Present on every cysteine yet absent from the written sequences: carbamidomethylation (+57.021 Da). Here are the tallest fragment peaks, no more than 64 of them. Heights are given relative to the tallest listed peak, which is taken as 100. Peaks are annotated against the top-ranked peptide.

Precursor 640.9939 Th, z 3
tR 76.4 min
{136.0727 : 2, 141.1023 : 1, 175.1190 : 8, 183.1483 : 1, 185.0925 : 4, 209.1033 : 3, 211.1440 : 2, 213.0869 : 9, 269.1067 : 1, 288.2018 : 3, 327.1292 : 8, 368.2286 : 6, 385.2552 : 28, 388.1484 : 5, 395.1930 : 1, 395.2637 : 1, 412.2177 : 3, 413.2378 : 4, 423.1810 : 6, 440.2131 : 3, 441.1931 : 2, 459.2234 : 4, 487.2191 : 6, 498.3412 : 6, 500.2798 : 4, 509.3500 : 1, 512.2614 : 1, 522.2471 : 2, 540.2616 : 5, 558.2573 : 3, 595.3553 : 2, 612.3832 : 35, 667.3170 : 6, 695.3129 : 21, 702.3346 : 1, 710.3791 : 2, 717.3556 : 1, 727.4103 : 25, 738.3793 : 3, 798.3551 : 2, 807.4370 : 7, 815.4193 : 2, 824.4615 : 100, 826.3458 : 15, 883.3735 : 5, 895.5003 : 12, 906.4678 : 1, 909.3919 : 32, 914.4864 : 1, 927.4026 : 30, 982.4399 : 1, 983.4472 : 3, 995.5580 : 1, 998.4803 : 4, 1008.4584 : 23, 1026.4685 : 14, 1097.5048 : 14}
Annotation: 175.1190 y1, 288.2018 y2, 385.2552 y3, 498.3412 y4, 612.3832 y5, 727.4103 y6, 824.4615 y7, 895.5003 y8, 388.1484 b3, 487.2191 b4, 558.2573 b5, 695.3129 b6, 826.3458 b7, 927.4026 b8, 1026.4685 b9, 1097.5048 b10, 368.2286 y3-NH3, 595.3553 y5-NH3, 710.3791 y6-NH3, 807.4370 y7-NH3, 909.3919 b8-H2O, 1008.4584 b9-H2O, 213.0869 a2, 459.2234 a4, 667.3170 a6, 798.3551 a7, 998.4803 a9, 183.1483 int. LP-CO, 209.1033 int. AH, 211.1440 int. LP, 269.1067 int. HM, 327.1292 int. PDN, 440.2131 int. PDNL, 441.1931 int. AHMT
Possible sequences:
1. [-17.0265]-QEFVAHMTVAPDNLPLR (prob. 99%)
PTMs: cyclisation to pyroglutamate on the N-terminus | Formula: C86H133N23O25S | Monoisotopic mass: 1919.9564 Da | Precursor mass error: +1.8 ppm | Intensity explained: 89% | Protein: NTF2-like domain-containing protein (SMACR_05855, A0A8S8ZIM7) | Neutral mass: 1919.960 Da

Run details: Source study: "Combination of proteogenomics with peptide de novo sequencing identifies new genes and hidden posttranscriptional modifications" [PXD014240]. Source organism: Sordaria macrospora. Recorded for this sample: strain: R19027 (wild type); genotype: wild type; genome: PRJNA391581; material: mycelium; time: 7 days; medium: BMM liquid medium; method: trypsin digestion, pH 8. Digestion was done with trypsin.